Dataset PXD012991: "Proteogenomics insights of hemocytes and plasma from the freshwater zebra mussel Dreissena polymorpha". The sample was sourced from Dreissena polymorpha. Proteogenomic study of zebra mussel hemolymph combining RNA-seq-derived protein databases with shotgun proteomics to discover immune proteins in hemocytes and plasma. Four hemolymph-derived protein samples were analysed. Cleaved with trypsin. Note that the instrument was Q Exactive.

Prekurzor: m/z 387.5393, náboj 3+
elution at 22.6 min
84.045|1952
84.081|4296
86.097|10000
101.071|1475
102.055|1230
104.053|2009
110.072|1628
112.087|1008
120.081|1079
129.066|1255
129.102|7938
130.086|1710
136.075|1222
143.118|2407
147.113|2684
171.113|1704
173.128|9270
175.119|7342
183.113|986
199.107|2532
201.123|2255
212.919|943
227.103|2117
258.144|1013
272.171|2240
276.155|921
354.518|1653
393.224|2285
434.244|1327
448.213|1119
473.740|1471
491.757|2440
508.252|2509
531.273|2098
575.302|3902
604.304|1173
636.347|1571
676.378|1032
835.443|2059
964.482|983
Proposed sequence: VPEAQKDAFR
Est. probability: 0.99
Not ruled out: none
Elemental formula: C51H81N15O16; Calculated mass: 1159.5986 Da; Error: -2.2 ppm; Matched intensity: 33%; Bonds covered: 7 of 9; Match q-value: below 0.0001; Protein match: ATP synthase subunit d, mitochondrial (DPMN_025155, A0A9D4LQS5); Precursor neutral mass: 1159.596 Da; Order not fixed by the main ion series: A4-Q5, A8-F9
Interpreted peaks:
84.045|1952 immonium E-18
84.081|4296 immonium K-17
86.097|10000 ?
101.071|1475 immonium Q
102.055|1230 immonium E
104.053|2009 ?
110.072|1628 ?
112.087|1008 immonium R-17
120.081|1079 immonium F
129.066|1255 ?
129.102|7938 ?
130.086|1710 ?
136.075|1222 ?
143.118|2407 ?
147.113|2684 ?
171.113|1704 ?
173.128|9270 ?
175.119|7342 y1
183.113|986 ?
199.107|2532 ?
201.123|2255 ?
212.919|943 ?
227.103|2117 ?
258.144|1013 ?
272.171|2240 ?
276.155|921 ?
354.518|1653 y9(3+)
393.224|2285 y3
434.244|1327 ?
448.213|1119 ?
473.740|1471 y8-18(2+)
491.757|2440 ?
508.252|2509 y4
531.273|2098 y9(2+)
575.302|3902 ?
604.304|1173 ?
636.347|1571 y5
676.378|1032 ?
835.443|2059 y7
964.482|983 y8